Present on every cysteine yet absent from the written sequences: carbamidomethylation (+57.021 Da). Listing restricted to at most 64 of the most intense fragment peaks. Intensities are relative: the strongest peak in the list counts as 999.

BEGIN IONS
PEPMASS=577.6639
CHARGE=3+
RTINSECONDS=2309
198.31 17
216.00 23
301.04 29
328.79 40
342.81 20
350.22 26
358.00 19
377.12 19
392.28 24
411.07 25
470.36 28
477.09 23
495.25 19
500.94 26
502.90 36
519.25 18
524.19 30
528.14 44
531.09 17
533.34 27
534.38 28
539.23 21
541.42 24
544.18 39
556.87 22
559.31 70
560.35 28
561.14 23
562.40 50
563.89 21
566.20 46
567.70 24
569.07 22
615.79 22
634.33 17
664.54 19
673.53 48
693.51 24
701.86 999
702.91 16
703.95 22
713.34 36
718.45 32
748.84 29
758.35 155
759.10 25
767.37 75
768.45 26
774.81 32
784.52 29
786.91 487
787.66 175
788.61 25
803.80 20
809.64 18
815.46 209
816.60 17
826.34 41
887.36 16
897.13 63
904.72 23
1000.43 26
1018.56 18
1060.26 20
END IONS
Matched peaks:
701.86,y13^2
786.91,y15^2
815.46,y16^2
758.35,y14^2
566.20,y10^2
826.34,y7
713.34,y6
500.94,b6
216.00,b3
615.79,y11^2
1060.26,y9
Hits:
1) TGGLGDVAYALPKELVK: 99%
Formula: C79H131N19O24; Monoisotopic mass: 1729.9614 Da; Explained intensity: 56%; Backbone bonds with an ion: 9 of 16; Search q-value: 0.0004; Protein's organism: Trichococcus patagoniensis; Neutral mass: 1729.970 Da; Order not shown by the fragments: G5-D6, Y9-A10, P12-K17

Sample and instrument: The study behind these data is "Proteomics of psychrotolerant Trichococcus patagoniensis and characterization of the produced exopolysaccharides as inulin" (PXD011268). This sample is of Trichococcus patagoniensis origin. Conditions of this sample: strain: DSM 18806T; material: cells; treatment: growth at 0 °C; extract: French press lysate, in-gel tryptic digest; fraction: gel slice b. Protease used: trypsin. Instrument used: LTQ Orbitrap. Fragmentation used: CID. The fragment scans are low resolution (about ±0.5 m/z).